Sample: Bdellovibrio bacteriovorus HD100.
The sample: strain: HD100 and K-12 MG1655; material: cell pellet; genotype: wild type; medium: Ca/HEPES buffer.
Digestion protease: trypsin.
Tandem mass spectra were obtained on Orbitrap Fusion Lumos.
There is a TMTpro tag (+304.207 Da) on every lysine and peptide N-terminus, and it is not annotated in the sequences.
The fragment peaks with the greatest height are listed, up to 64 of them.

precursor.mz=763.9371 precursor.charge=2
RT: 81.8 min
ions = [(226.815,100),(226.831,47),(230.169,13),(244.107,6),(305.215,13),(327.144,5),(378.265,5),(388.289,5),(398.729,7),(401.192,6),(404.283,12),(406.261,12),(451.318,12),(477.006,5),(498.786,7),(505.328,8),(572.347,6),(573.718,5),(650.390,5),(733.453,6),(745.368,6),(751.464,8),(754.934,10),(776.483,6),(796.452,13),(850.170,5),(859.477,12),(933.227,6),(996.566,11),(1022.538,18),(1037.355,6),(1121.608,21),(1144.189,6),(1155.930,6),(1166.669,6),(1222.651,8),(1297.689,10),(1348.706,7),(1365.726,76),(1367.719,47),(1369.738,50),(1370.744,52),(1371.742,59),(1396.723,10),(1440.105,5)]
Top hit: TVYGALSLGWR (prob. 99%)
Modifications: only the fixed ones
Chemical formula: C65[13C]7H112N16[15N]2O18
Theoretical neutral mass: 1525.8578 Da
Precursor error: +1.2 ppm
Intensity explained: 18%
Bond coverage: 6 of 10
Protein: Molybdopterin oxidoreductase (Bd1609, Q6MML8)
Position in protein: 195-205
Neutral mass: 1525.860 Da
Residues whose order the peaks leave open: G4-A5, L6-S7, L8-G9, W10-R11
Matched peaks: 305.215: cleaved tag, 378.265: a1, 401.192: y3-NH3, 406.261: b1, 505.328: b2, 754.934: precursor-H2O²⁺, 796.452: b5, 859.477: y8, 996.566: b7, 1022.538: y9, 1121.608: y10, 1166.669: b9